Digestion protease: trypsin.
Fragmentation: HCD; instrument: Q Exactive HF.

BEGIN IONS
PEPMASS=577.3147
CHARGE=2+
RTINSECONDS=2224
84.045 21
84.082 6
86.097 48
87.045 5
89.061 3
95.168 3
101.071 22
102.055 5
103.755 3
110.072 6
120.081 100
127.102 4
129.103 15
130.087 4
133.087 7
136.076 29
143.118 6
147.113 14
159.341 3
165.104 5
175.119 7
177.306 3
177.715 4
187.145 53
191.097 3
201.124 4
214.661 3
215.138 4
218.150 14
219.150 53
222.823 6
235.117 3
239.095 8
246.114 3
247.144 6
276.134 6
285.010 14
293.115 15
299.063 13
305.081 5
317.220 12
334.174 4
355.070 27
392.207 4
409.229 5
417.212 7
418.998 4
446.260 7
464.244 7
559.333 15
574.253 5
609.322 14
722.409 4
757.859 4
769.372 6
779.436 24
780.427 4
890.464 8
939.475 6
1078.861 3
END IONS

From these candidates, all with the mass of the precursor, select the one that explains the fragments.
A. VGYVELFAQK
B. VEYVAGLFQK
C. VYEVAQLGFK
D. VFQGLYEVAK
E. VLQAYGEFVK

Candidate D, VFQGLYEVAK. Matches among the b and y ions: 1 for A, 1 for B, 1 for C, 8 for D and 1 for E.

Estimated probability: 99%
Fragment matches: 120.081 is imm F | 219.150 is a2 | 86.097 is imm L/I | 136.076 is imm Y | 779.436 is y7 | 101.071 is imm Q | 84.045 is imm E-H2O | 129.103 is y1-H2O | 293.115 is int(YE) | 147.113 is y1 | 218.150 is y2 | 609.322 is y5 | 317.220 is y3 | 890.464 is y8-NH3 | 446.260 is y4 | 247.144 is b2 | 84.082 is imm K-NH3 | 276.134 is int(FQ) | 102.055 is imm E | 334.174 is int(GLY) | 722.409 is y6 | 130.087 is y1-NH3 | 201.124 is y2-NH3